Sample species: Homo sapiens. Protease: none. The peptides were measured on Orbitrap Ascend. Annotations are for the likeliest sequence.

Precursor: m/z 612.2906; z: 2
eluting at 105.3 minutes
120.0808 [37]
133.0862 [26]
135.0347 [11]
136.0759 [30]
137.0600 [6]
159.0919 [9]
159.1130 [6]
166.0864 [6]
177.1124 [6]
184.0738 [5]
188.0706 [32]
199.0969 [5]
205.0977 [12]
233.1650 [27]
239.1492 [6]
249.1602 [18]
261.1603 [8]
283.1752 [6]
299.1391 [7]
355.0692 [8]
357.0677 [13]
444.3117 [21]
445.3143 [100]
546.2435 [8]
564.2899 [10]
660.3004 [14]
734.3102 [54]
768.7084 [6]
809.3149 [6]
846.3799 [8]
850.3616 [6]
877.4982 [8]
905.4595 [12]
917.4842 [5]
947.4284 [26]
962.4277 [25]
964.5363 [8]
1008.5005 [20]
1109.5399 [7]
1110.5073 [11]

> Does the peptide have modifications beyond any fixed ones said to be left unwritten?
None.

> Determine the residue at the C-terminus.
Phenylalanine, F.

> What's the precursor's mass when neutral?
First m/z − 1.00728, then × 2: 1222.567 Da.

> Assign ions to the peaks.
- imm(F), 120.08
- imm(Y), 136.08
- y7, 947.43
- a2, 249.16
- y5, 660.30
- imm(W), 159.09
- y6, 846.38
- y1, 166.09

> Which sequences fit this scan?
IYTWIEDHF, probability 0.99

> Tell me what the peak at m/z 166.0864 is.
That peak, m/z 166.0864, is y1: the last residue (F), charge 1+.

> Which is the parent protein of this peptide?
Forkhead box protein M1 (FOXM1, Q08050), residues 262 to 270.

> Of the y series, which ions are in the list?
y1, y5, y6 and y7.

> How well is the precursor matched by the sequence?
Calculated m/z 612.2902 implies an error of +0.6 ppm.